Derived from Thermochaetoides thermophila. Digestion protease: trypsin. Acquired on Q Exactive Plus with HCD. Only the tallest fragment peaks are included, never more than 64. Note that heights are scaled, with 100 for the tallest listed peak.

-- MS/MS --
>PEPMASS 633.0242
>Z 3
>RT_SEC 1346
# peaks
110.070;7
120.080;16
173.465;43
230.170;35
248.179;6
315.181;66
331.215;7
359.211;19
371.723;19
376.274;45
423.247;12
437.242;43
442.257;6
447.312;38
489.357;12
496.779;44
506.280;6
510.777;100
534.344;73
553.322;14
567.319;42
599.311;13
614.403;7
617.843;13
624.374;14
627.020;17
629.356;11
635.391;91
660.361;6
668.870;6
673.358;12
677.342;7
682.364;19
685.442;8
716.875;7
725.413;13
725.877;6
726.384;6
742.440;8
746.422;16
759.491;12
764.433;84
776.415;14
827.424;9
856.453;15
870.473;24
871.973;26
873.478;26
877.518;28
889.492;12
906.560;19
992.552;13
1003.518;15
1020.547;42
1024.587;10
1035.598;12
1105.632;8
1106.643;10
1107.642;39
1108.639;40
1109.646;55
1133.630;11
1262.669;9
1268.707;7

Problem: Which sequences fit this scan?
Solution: [TMT6plex]-RQDLMFIETSAK[TMT6plex]
ID confidence: secure

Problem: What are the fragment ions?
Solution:
120.08	immonium F
230.17	tag ion
315.18	b(3)(2+)
371.72	b(4)(2+)
376.27	y(1)
437.24	b(5)(2+)
447.31	y(2)
510.78	b(6)(2+)
534.34	y(3)
567.32	b(7)(2+)
627.02	parent-H2O(3+)
629.36	b(3)
635.39	y(4)
673.36	b(9)-H2O(2+)
682.36	b(9)(2+)
716.88	b(10)-H2O(2+)
725.41	b(4)-NH3
725.88	b(10)(2+)
726.38	b(10)(2+)+i
742.44	b(4)
746.42	y(5)-H2O
764.43	y(5)
856.45	b(5)-NH3
873.48	b(5)
877.52	y(6)
992.55	a(6)
1003.52	b(6)-NH3
1020.55	b(6)
1024.59	y(7)
1105.63	a(7)
1106.64	a(7)+i
1133.63	b(7)
1262.67	b(8)
1268.71	y(9)

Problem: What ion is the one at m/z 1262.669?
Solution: The ion b(8) accounts for m/z 1262.669: the first 8 residues (RQDLMFIE), charge 1+.